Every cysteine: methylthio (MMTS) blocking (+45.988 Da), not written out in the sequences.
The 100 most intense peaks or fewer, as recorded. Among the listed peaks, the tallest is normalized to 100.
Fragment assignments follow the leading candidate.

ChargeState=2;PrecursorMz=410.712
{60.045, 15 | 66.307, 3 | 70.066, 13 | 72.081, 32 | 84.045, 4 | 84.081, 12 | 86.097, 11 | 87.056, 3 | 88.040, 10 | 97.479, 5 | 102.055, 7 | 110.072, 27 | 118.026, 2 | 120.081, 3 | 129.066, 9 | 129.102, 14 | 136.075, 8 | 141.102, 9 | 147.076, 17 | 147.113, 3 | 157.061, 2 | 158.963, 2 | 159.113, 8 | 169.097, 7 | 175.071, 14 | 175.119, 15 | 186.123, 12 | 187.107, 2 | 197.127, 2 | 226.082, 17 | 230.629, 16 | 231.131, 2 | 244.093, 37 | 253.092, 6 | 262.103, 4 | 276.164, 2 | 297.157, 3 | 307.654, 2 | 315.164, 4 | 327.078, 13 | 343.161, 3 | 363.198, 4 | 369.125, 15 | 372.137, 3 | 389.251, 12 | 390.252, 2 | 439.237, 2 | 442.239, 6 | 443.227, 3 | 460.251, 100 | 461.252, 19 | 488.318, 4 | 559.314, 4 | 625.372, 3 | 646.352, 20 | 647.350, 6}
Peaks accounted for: y_1 +R = 175.119 | y_3 +TS = 363.198 | y_4 +P = 460.251 | y_4++ = 230.629 | y_5 +V = 559.314 | y_6 +S = 646.352 | b_2 +SS = 175.071 | b_3 +S = 262.103 | y_4-H2O = 442.239 | y_4-NH3 = 443.227 | y_6-NH3++ = 315.164 | b_2-H2O = 157.061 | b_3-H2O = 244.093 | b_4-H2O = 343.161 | a_1 = 60.045 | a_2 = 147.076 | int. SV-CO = 159.113 | int. SV-H2O = 169.097 | int. SV = 187.107 | int. VP = 197.127 | P immonium = 70.066 | V immonium = 72.081 | y_4++ iso1 = 231.131 | y_4 iso1 = 461.252 | y_6 iso1 = 647.350
Hits:
#1 SSSVPTSR (0.99)
Molecular formula: C32H57N11O14
Bond coverage: 5 of 7

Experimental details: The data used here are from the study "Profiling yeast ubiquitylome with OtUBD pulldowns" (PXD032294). Derived from Saccharomyces cerevisiae. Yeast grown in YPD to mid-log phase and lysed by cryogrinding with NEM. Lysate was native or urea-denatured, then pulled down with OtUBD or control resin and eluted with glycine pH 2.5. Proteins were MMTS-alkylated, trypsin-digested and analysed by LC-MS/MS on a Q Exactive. Enzyme: trypsin. Note that the instrument was Q Exactive.